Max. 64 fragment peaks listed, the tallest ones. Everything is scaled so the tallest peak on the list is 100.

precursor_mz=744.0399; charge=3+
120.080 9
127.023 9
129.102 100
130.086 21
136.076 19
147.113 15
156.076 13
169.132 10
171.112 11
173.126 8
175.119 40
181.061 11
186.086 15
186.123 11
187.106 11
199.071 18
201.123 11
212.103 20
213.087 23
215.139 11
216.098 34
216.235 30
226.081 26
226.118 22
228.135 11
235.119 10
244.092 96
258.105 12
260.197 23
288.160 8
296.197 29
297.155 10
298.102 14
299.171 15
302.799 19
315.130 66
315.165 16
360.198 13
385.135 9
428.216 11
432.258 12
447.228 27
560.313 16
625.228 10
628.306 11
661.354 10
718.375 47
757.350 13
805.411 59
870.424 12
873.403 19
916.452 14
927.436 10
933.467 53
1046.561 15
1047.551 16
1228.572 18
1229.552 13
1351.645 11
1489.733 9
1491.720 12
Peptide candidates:
1. NEAIANKGEQEIQSGTLSGQR - 99%
Mods: none
Mass error: -0.3 ppm
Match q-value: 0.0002
Residues whose order the peaks leave open: N1-E2, A5-K7, G8-E9, Q10-E11, G19-Q20
Peaks accounted for: 173.13 [internal LS-CO], 175.12 [y1+], 186.09 [internal AN], 186.12 [internal KG], 201.12 [internal LS], 215.14 [internal TL], 216.10 [a2+], 226.08 [b2-H2O+], 244.09 [b2+], 258.11 [internal EQ], 297.16 [internal KGE-H2O], 298.10 [b3-NH3+], 299.17 [internal IAN], 315.13 [b3+], 315.17 [internal KGE], 360.20 [y3+], 428.22 [b4+], 447.23 [y4+], 560.31 [y5+], 661.35 [y6+], 718.38 [y7+], 805.41 [y8+], 916.45 [y9-NH3+], 927.44 [b9+], 933.47 [y9+], 1046.56 [y10+], 1489.73 [y14+]

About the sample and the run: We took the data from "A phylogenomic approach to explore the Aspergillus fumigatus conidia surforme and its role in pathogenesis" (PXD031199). Recorded for this sample: material: conidial surface peptides (trypsin shaving); medium: potato dextrose agar. Enzyme: trypsin. For these measurements the instrument was Q Exactive HF.